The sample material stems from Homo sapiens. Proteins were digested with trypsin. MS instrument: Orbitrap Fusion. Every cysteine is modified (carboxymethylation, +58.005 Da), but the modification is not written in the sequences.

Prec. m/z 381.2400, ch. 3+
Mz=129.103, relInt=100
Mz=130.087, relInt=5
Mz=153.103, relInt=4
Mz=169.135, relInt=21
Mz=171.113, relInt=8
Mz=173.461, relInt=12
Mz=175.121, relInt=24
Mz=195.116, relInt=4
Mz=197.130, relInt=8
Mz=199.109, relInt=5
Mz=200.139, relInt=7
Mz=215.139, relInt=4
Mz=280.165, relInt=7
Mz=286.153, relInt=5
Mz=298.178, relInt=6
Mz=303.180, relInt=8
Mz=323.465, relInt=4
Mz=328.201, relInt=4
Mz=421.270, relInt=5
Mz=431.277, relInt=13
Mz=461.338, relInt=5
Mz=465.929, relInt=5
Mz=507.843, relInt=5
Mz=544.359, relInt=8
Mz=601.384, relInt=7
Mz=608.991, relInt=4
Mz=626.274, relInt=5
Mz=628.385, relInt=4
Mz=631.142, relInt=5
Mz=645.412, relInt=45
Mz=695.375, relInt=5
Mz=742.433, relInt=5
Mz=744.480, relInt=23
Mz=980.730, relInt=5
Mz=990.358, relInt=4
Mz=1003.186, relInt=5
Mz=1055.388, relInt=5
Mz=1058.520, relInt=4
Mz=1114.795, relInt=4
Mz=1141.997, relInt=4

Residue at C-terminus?
Arginine, i.e. R.

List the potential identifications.
  AKTPVTLKQR (98%)

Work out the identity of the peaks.
y1 175.12; b2 200.14; y2-17 286.15; internal TPV 298.18; y2 303.18; y7^2 421.27; y3 431.28; y4 544.36; y5-17 628.39; y5 645.41; y6 744.48

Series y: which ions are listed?
y1, y2, y3, y4, y5, y6 and y7.

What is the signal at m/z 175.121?
The ion at m/z 175.121 is y1, corresponding to the last residue (R), charge 1+.

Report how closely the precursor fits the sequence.
theoretical_mz=381.2399; error=+0.2 ppm.